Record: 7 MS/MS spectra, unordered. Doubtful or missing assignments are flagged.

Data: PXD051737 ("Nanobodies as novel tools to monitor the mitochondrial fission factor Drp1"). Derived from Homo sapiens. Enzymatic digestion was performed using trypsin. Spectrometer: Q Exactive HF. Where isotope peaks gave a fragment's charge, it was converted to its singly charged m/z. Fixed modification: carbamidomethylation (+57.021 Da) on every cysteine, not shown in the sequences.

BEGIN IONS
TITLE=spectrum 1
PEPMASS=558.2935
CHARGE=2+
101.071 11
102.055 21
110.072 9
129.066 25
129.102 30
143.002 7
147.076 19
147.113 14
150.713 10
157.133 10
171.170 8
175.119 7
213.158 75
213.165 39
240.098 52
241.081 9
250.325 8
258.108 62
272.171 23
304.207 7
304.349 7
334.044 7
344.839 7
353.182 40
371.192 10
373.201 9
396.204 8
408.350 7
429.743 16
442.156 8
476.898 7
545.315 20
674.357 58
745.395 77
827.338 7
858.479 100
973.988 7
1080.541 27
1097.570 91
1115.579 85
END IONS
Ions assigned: no ion series assigned
Top candidate: no peptide assigned

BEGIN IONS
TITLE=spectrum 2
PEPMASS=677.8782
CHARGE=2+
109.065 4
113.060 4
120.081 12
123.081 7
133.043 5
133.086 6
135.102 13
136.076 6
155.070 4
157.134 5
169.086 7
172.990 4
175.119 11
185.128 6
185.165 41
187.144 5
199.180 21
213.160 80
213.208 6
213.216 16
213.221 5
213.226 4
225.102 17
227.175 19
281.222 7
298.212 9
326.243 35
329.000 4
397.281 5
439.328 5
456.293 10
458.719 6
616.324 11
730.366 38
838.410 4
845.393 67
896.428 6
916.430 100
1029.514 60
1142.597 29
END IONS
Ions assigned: y1 +R at 175.119, y9 at 1029.514, y10 +I at 1142.597, b2 +VI at 213.160, b3 +I at 326.243, a2 at 185.165, immonium F at 120.081, immonium Y at 136.076
Top candidate: VIISNSAYGKFR
Certainty: long shot, 30%
Other contenders: none of these (likely, 70%)

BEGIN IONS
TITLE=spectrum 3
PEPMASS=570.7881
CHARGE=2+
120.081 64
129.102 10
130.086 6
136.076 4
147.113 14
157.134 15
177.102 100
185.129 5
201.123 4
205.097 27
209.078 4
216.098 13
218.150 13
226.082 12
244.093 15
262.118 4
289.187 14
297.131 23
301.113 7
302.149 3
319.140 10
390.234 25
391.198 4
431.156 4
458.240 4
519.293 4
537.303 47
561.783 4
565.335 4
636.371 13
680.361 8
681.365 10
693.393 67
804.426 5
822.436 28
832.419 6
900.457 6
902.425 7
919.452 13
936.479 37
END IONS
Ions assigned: y1 +K at 147.113, y7 at 822.436, y8 +N at 936.479, b2 +GF at 205.097, b3 +N at 319.140, y1-H2O at 129.102, y1-NH3 at 130.086, y7-H2O at 804.426, y8-NH3 at 919.452, a2 at 177.102, precursor-H2O++ at 561.783, int FN at 262.118, immonium F at 120.081
Top candidate: GFNWSSTLTK
Certainty: toss-up, 55%
Other contenders: none of these (toss-up, 45%)

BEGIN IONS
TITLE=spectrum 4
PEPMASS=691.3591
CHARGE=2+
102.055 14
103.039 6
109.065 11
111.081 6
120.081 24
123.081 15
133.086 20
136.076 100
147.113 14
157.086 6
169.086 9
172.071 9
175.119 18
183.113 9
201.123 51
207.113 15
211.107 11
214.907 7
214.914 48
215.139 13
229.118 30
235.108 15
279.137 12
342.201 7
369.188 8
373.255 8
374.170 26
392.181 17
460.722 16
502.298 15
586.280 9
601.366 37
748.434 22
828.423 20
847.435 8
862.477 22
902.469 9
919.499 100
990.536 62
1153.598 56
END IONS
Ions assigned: no ion series assigned
Top candidate: not identified

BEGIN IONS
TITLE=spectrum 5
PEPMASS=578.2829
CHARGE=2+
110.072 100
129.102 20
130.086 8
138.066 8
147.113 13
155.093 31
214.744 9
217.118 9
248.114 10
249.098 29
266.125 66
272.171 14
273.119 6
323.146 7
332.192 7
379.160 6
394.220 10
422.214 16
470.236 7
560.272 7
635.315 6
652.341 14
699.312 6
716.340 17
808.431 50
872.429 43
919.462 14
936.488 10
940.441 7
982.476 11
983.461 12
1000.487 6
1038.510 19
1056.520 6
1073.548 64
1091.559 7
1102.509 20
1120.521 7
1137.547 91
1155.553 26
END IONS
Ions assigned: no ion series assigned
Top candidate: not identified

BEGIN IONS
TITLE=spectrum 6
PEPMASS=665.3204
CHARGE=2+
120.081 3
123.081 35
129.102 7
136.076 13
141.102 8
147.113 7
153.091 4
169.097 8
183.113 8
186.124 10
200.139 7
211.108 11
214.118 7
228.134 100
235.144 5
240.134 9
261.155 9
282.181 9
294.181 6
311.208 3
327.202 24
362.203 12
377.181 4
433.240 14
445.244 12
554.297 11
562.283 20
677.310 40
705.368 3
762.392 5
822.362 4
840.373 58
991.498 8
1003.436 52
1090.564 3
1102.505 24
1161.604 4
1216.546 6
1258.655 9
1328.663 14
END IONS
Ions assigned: no ion series assigned
Top candidate: unassigned

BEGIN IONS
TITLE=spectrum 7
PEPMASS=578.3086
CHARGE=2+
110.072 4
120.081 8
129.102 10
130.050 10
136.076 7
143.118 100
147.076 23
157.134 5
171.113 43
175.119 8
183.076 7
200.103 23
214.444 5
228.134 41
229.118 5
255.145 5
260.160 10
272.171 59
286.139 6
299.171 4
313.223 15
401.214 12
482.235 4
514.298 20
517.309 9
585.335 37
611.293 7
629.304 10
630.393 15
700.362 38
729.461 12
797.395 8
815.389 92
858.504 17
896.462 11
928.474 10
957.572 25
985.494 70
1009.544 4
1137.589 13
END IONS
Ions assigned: y1 +R at 175.119, y2 +P at 272.171, b2 +LG at 171.113, b3 +G at 228.134, y2-NH3 at 255.145, a2 at 143.118
Top candidate: LGGSPSQEKPR
Certainty: toss-up, 40%
Other contenders: none of these (toss-up, 60%)